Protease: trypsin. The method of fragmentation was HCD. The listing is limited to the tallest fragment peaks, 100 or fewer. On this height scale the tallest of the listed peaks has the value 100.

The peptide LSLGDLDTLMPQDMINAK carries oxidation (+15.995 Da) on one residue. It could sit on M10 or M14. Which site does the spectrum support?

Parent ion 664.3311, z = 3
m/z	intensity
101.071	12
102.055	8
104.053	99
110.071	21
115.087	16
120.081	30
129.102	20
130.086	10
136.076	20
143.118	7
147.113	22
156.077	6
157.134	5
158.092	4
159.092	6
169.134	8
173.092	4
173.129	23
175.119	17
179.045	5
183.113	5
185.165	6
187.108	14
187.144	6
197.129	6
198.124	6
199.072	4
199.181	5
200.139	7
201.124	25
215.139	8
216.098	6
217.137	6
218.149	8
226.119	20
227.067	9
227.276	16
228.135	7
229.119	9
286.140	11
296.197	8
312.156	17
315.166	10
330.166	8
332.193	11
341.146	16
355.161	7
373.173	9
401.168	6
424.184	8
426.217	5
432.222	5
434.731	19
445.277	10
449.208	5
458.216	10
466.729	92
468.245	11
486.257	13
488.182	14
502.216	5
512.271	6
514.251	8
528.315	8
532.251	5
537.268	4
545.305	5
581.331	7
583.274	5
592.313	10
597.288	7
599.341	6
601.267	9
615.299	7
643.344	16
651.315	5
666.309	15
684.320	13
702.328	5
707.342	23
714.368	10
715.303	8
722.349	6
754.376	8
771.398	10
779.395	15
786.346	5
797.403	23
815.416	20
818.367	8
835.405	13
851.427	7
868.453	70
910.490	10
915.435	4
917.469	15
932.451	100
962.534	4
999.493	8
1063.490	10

LSLGDLDTLMPQDM(+15.99)INAK, with M14 as the site. Checked against y8++ at 466.729, y6+ at 707.342 and y8+ at 932.451: M14 fits, no fit for M10.

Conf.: very strong
Peak annotations: y8+ = 932.451, imm(M) = 104.053, y8++ = 466.729, y8-CH4SO+ = 868.453, b2+ = 201.124, y6+ = 707.342, a2+ = 173.129, b8-H2O+ = 797.403, y1+ = 147.113, int PQ = 226.119, b8+ = 815.416, y1-H2O+ = 129.102, y8-CH4SO++ = 434.731, int LDT-H2O = 312.156, y6-CH4SO+ = 643.344, int PQD = 341.146, int PQDM(+15.99) = 488.182, b5+ = 486.257, y7+ = 835.405, imm(Q) = 101.071, b5-H2O+ = 468.245, y3+ = 332.193, int LGD = 286.140, y3-NH3+ = 315.166, y1-NH3+ = 130.086, y7-CH4SO+ = 771.398, b7+ = 714.368, y4+ = 445.277, y9+ = 1063.490, y5+ = 592.313, y8-NH3++ = 458.216, b9-H2O+ = 910.490, int SLGD = 373.173, int PQDM(+15.99)I = 601.267, int DL = 229.119, int TL = 215.139, y5-CH4SO+ = 528.315, y9-CH4SO+ = 999.493, int LDT = 330.166, y2+ = 218.149, y7-NH3+ = 818.367, b3-H2O+ = 296.197, b6-H2O+ = 581.331, int IN = 228.135, y2-H2O+ = 200.139, int GDLD = 401.168, int TL-CO = 187.144, b6+ = 599.341, int TL-H2O = 197.129, int PQ-CO = 198.124, b2-H2O+ = 183.113, y9++ = 532.251